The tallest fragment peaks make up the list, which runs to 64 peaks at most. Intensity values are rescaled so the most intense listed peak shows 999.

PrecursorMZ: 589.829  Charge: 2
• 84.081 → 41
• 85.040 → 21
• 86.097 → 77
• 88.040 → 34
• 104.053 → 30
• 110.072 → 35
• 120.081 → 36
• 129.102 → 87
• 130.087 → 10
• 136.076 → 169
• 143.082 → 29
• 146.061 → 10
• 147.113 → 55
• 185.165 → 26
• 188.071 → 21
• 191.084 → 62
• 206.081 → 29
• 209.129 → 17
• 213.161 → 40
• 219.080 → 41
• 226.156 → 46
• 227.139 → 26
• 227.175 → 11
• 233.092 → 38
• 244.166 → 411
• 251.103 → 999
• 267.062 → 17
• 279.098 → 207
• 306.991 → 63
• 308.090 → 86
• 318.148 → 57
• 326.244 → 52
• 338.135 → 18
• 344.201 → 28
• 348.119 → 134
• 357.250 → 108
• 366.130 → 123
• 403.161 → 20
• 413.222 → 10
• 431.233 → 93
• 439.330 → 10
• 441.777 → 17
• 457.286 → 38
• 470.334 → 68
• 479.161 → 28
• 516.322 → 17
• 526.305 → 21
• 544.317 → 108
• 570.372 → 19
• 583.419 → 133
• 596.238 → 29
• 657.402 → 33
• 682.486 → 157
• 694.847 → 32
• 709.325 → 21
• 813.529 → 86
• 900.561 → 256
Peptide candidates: {"DYSMVILLPK": "99%"}
Modifications: none
Monoisotopic mass: 1177.6417 Da
Backbone bonds with an ion: 8 of 9
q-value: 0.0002
Precursor neutral mass: 1177.643 Da
Ions assigned: K-NH3 immonium (84.081) | L/I immonium (86.097) | a1 (88.040) | M immonium (104.053) | y1-H2O (129.102) | y1-NH3 (130.087) | Y immonium (136.076) | y1 (147.113) | int. VI-CO (185.165) | int. SM-CO (191.084) | int. VI (213.161) | int. SM (219.080) | y2-H2O (226.156) | y2-NH3 (227.139) | int. IL (227.175) | y2 (244.166) | a2 (251.103) | b2 (279.098) | int. SMV (318.148) | int. VIL (326.244) | a3 (338.135) | int. MVI (344.201) | b3-H2O (348.119) | y3 (357.250) | b3 (366.130) | int. SMVI (431.233) | int. VILL (439.330) | y8-H2O++ (441.777) | int. MVIL (457.286) | y4 (470.334) | b4-H2O (479.161) | y5 (583.419) | b5 (596.238) | y6 (682.486) | b6 (709.325) | y7 (813.529) | y8 (900.561)

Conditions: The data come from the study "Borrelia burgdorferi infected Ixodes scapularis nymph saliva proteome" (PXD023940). Conditions of this sample: organism: Ixodes scapularis; material: saliva. Proteins were proteolysed with trypsin. These spectra were measured on Q Exactive.